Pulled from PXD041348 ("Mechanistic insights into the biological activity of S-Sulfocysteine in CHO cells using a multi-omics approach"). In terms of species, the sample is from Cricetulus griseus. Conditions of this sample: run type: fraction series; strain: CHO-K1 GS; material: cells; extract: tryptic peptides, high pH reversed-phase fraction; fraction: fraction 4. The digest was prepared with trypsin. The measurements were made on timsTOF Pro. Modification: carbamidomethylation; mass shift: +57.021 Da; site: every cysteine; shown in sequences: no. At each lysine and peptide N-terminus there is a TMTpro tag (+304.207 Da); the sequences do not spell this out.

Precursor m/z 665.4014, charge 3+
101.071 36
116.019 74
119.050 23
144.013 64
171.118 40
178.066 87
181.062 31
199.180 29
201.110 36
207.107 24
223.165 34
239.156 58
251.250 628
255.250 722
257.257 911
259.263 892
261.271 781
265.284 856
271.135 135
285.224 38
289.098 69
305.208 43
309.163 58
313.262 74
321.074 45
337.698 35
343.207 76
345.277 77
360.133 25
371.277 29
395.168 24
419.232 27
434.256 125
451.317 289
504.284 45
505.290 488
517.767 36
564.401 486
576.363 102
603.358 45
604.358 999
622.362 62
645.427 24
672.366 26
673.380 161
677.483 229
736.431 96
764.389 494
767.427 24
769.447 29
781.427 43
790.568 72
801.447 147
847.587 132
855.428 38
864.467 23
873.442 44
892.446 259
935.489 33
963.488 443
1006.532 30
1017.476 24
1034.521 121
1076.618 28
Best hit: EAVCQAALGLILK (confident)
PTMs: only the fixed ones; Elemental formula: C77[13C]14H158N18[15N]4O24S; Theoretical neutral mass: 1993.1891 Da; Precursor error: -3.4 ppm; Explained intensity: 39%; Cleavages seen: 12 of 12; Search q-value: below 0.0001
Fragment matches: 101.071 is immonium Q | 360.133 is internal CQA | 434.256 is b1 | 451.317 is y1 | 505.290 is b2 | 564.401 is y2 | 576.363 is a3 | 604.358 is b3 | 677.483 is y3 | 764.389 is b4 | 790.568 is y4 | 847.587 is y5 | 892.446 is b5 | 935.489 is a6 | 963.488 is b6 | 1006.532 is a7 | 1034.521 is b7